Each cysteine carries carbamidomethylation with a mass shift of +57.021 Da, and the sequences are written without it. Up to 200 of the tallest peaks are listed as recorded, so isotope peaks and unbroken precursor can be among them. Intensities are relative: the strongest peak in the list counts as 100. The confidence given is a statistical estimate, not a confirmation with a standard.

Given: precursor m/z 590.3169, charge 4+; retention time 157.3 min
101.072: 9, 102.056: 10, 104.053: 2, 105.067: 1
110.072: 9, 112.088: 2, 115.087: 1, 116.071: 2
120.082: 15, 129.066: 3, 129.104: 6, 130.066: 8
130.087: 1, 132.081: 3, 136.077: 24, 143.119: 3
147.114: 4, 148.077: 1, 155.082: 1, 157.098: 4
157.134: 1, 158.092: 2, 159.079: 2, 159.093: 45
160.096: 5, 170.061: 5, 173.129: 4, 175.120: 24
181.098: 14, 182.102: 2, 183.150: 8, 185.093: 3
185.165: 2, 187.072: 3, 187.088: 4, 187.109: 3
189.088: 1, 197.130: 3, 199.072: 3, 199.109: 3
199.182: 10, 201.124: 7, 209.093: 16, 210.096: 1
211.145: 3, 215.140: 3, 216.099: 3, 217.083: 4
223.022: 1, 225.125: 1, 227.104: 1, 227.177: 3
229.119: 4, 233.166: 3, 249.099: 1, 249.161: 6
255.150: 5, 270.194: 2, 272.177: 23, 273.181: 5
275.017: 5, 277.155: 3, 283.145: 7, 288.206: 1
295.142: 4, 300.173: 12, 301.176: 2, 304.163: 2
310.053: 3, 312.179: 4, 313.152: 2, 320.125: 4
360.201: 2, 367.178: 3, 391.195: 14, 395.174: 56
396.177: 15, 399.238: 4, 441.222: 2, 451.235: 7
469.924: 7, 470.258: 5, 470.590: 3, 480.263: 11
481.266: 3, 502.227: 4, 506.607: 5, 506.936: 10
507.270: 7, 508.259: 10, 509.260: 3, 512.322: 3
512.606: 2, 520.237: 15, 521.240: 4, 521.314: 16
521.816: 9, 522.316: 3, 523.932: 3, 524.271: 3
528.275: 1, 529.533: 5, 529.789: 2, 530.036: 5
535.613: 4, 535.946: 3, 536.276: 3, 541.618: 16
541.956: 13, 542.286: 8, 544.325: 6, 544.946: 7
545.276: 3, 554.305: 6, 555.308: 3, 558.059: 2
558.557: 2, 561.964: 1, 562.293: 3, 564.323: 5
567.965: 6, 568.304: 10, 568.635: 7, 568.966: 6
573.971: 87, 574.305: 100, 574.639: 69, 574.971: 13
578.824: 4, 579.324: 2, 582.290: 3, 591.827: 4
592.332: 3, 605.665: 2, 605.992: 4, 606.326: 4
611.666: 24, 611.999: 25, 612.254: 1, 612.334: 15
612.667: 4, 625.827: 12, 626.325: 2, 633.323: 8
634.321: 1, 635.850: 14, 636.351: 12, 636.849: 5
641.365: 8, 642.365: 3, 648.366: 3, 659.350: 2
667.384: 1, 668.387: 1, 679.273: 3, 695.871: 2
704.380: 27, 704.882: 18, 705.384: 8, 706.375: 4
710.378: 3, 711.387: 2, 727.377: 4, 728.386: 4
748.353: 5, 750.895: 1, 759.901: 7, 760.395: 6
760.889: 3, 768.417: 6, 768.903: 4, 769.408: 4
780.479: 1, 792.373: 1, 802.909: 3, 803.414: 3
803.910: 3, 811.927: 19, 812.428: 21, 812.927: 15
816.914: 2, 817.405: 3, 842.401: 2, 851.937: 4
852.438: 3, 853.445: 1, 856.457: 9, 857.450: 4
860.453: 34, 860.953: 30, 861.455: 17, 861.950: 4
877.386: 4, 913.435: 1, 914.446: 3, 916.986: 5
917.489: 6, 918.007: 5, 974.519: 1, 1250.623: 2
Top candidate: EPWLLPSQHNDIIRDALGQR
Assignment confidence: confident, 99%
Mods: none
Molecular formula: C104H164N32O31
Theoretical neutral mass: 2357.2240 Da
Matched intensity: 67%
Observed mass: 2357.238 Da
Residues the ladder does not order: W3-L4, I12-R14, A16-L17, G18-Q19
Fragment annotation:
574.305  y15+++ M+1
573.971  y15+++
574.639  y15+++ M+2
395.174  b3-H2O+
159.093  W immonium
860.453  y15++
860.953  y15++ M+1
704.380  y12++
611.999  y16+++ M+1
175.120  y1+
611.666  y16+++
272.177  WL-CO internal
812.428  y14++ M+1
811.927  y14++
704.882  y12++ M+1
861.455  y15++ M+2
521.314  y9++
209.093  b2-H2O+
541.618  y14+++
396.177  b3-H2O+ M+1
612.334  y16+++ M+2
812.927  y14++ M+2
635.850  y11++
574.971  y15+++ M+3
541.956  y14+++ M+1
300.173  WL internal
636.351  y11++ M+1
199.182  LL-CO internal
508.259  b4-H2O+
102.056  a1+
101.072  Q immonium
521.816  y9++ M+1
110.072  H immonium
542.286  y14+++ M+2
705.384  y12++ M+2
183.150  LP-CO internal
201.124  DI-CO internal
759.901  y13-NH3++
469.924  y12+++
544.325  y5+
768.417  y13++
917.489  y16++ M+1
470.258  y12+++ M+1
273.181  WL-CO internal M+1
160.096  W immonium M+1
636.849  y11++ M+2
916.986  y16++
612.667  y16+++ M+3
578.824  y10++
851.937  y15-NH3++
295.142  PSQ-H2O internal
861.950  y15++ M+3
157.098  PS-CO internal
229.119  DI internal
852.438  y15-NH3++ M+1
216.099  SQ internal
522.316  y9++ M+2
470.590  y12+++ M+2
536.276  b9-NH3++
227.177  LL internal
199.109  a2+
185.093  PS internal
211.145  LP internal
509.260  b4-H2O+ M+1
187.072  DA internal
558.059  y19++++
695.871  y12-NH3++
158.092  y1-NH3+
512.606  y13+++
301.176  WL internal M+1
659.350  y6+
360.201  y3+
579.324  y10++ M+1
313.152  PSQ internal
270.194  IR internal
112.088  R-NH3 immonium
227.104  b2+
210.096  b2-H2O+ M+1

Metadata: organism=Homo sapiens. Recorded for this sample: method: Q Exactive, LC-MS/MS. The proteins had been digested by trypsin. Frag. method: HCD.